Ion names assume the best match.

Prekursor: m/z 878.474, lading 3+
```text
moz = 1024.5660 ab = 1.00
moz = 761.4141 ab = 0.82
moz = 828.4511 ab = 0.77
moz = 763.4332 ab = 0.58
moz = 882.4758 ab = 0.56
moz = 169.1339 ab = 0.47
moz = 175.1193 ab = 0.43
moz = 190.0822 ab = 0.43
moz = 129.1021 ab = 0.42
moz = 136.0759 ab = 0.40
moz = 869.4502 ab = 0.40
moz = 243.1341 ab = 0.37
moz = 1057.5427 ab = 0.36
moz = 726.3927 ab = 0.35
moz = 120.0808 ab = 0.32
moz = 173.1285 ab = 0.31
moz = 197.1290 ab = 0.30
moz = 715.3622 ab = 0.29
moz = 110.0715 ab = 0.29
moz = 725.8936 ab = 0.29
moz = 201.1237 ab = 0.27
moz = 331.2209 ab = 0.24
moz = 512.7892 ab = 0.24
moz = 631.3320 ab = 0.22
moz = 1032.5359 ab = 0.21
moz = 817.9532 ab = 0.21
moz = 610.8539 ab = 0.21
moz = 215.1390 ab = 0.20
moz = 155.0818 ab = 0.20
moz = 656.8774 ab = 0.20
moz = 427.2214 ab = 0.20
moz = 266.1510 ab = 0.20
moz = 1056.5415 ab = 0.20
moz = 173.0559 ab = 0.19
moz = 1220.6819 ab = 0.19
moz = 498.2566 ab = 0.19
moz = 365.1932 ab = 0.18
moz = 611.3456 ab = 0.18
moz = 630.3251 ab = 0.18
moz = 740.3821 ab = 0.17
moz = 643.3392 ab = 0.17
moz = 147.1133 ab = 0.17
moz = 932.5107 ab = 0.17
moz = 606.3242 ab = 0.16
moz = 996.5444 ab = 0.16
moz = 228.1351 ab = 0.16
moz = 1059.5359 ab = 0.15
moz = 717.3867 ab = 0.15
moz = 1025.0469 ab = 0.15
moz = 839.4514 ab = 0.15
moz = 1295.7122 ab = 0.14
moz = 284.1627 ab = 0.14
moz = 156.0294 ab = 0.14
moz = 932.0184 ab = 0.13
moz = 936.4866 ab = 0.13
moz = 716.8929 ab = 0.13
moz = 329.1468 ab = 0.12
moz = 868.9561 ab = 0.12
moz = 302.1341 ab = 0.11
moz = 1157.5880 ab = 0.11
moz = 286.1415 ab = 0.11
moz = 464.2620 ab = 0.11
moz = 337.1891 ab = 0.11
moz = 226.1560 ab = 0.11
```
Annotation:
y2 +NG: 190.0822
y7: 643.3392
b2 +NI: 228.1351
b3 +H: 365.1932
b4 +V: 464.2620
b6 +NH: 715.3622
b7 +I: 828.4511
b9 +PV: 1024.5660
b9(2+): 512.7892
b11 +PV: 1220.6819
b11(2+): 610.8539
b13(2+) +TE: 725.8936
b14(2+) +A: 761.4141
b15(2+) +L: 817.9532
b16(2+) +E: 882.4758
b17(2+) +V: 932.0184
y2-NH3: 173.0559
y3-NH3: 286.1415
b13-H2O(2+): 716.8929
b13-NH3(2+): 717.3867
internal-GP: 155.0818
internal-PV-CO: 169.1339
internal-VT-CO: 173.1285
internal-PV: 197.1290
internal-VT: 201.1237
internal-LE-CO: 215.1390
internal-LE: 243.1341
internal-PVS-H2O: 266.1510
internal-PVS: 284.1627
internal-TEA: 302.1341
internal-PVTE: 427.2214
internal-PVTEA: 498.2566
imm. H: 110.0715
b13(2+) 13C: 726.3927
Call: NIHVNHIPVPVTEALEVQGPVSLNG
Confidence in the match: confident
Lower-ranked matches: -
Modified residues: none; Explained intensity: 60%; From protein: Laminin subunit alpha-3 (LAMA3, Q16787); Species: Homo sapiens; Neutral mass: 2632.400 Da

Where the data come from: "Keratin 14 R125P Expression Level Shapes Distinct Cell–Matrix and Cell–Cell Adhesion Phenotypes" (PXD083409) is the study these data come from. The biological source of the sample is Homo sapiens. Recorded for this sample: material: integrin adhesion complexes from keratinocytes; time: 72 h culture; extract: DTBP-crosslinked integrin adhesion complex isolation, in-gel trypsin digestion. The sample was digested using trypsin. Acquired on Q Exactive HF.